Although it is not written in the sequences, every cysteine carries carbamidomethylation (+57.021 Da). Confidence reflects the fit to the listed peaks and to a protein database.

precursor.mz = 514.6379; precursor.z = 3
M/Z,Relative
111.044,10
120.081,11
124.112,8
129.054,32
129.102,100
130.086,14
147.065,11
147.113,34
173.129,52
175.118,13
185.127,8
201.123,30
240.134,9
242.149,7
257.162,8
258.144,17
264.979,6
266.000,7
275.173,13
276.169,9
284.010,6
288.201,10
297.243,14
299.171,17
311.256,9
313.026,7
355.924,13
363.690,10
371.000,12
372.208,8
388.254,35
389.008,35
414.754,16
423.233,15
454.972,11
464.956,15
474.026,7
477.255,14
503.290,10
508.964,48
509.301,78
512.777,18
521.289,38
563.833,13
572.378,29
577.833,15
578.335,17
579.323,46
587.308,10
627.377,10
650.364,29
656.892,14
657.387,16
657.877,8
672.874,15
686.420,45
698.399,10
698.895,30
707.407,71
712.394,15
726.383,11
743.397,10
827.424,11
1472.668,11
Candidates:
* KTLRDEINAILQK, 0.99
Modified residues: none
Calculated monoisotopic mass: 1540.8937 Da
Precursor error: -1.2 ppm
Protein: Methionine synthase (MTR, Q99707)
Protein positions: 16-28
Observed mass: 1540.892 Da
Residues whose order the peaks leave open: L3-E6
Labelled peaks: 129.102 = y1-18, 509.301 = prec-17^3 M+1, 707.407 = y12^2, 508.964 = prec-17^3, 686.420 = y6, 521.289 = b9^2, 388.254 = y3, 147.113 = y1, 698.895 = y12-17^2, 572.378 = y5, 512.777 = b9-17^2, 258.144 = y2-17, 299.171 = b5-17^2, 578.335 = b10^2 M+1, 577.833 = b10^2, 130.086 = y1-17, 477.255 = b8-17^2, 656.892 = y11^2, 275.173 = y2, 726.383 = b6-17, 698.399 = b12^2, 743.397 = b6, 363.690 = b6-17^2, 257.162 = y2-18, 372.208 = b6^2

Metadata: The sample under study is from Homo sapiens. Digest: trypsin. Fragmentation by HCD.